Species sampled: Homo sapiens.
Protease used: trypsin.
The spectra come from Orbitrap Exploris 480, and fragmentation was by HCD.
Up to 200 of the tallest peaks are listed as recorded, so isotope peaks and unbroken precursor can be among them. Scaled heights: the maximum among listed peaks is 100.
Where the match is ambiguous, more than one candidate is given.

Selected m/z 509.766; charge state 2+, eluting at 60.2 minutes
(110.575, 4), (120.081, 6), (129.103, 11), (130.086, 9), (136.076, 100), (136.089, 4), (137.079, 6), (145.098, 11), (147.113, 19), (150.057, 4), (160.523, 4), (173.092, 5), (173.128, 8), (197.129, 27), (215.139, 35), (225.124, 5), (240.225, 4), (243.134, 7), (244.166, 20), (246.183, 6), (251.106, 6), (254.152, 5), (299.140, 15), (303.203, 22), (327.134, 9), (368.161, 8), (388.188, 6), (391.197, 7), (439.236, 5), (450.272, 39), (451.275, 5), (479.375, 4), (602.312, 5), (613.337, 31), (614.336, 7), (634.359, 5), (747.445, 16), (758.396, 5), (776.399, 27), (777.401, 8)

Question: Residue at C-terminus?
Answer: K, that is, lysine.

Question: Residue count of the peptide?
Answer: Residues: 8.

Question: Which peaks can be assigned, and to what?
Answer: 147.113 is y1 +K; 246.183 is y2 +V; 303.203 is y3 +G; 450.272 is y4 +F; 613.337 is y5 +Y; 776.399 is y6 +Y; 243.134 is b2 +EL; 129.103 is y1-H2O; 130.086 is y1-NH3; 225.124 is b2-H2O; 388.188 is b3-H2O; 215.139 is a2; 299.140 is int YY-CO; 327.134 is int YY; 368.161 is int YFG; 120.081 is F immonium; 136.076 is Y immonium; 137.079 is Y immonium isotope; 451.275 is y4 isotope; 614.336 is y5 isotope; 777.401 is y6 isotope

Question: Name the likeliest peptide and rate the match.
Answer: ELYYFGVK
Posterior probability: 99%

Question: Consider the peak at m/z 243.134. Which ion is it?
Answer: The m/z 243.134 peak is b2, meaning the first 2 residues (EL), charge 1+.

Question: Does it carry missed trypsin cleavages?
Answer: It has none.

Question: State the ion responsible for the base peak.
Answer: That peak, m/z 136.076, is Y immonium: the immonium ion of tyrosine.